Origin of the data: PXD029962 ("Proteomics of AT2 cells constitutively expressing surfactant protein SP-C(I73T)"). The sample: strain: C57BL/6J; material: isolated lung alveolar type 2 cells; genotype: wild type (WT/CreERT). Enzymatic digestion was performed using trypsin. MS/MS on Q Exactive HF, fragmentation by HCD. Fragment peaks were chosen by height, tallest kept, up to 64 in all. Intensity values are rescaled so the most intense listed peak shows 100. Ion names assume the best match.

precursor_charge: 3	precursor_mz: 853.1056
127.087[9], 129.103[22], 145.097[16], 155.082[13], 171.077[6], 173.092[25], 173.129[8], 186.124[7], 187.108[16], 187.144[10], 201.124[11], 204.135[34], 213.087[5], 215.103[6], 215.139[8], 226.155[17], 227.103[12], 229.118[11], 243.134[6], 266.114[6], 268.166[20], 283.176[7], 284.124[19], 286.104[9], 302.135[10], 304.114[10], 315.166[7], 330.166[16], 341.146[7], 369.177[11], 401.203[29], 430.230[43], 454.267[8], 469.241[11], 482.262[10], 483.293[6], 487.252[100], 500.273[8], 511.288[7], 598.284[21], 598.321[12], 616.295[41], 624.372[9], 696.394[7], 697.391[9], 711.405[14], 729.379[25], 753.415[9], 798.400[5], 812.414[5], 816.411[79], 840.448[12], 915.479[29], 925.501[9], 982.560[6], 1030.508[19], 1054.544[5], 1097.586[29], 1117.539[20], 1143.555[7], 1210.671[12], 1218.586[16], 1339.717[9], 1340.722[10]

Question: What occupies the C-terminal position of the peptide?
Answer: The residue is lysine (K).

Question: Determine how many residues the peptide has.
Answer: 25 residues in total.

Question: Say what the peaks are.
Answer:
ion	m/z
y2 +GK	204.14
y4 +PE	430.23
y5 +G	487.25
y6 +E	616.30
y7 +L	729.38
y8 +S	816.41
y9 +V	915.48
y10 +D	1030.51
y11 +S	1117.54
y12 +T	1218.59
b2 +AT	173.09
b4 +ID	401.20
b5 +V	500.27
b10	982.56
b11 +D	1097.59
b12 +I	1210.67
b13 +E	1339.72
y1-H2O	129.10
y2-H2O	186.12
y2-NH3	187.11
y3-H2O	315.17
y5-H2O	469.24
y6-H2O	598.28
y8-H2O	798.40
b2-H2O	155.08
b3-H2O	268.17
b5-H2O	482.26
a2	145.10
SL-CO internal	173.13
TI-CO internal	187.14
SL internal	201.12
DV internal	215.10
TI internal	215.14
PK internal	226.16
PE internal	227.10
ID internal	229.12
IE internal	243.13
EGP-H2O internal	266.11
GPK internal	283.18
EGP internal	284.12
TSD-H2O internal	286.10
DVS internal	302.14
TSD internal	304.11
TID internal	330.17
GPEG internal	341.15
PKLD internal	454.27
PKLDIE internal	696.39
b13 M+1	1340.72

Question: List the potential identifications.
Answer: ATIDVSGPKLDIETSDVSLEGPEGK
Reliability: almost certain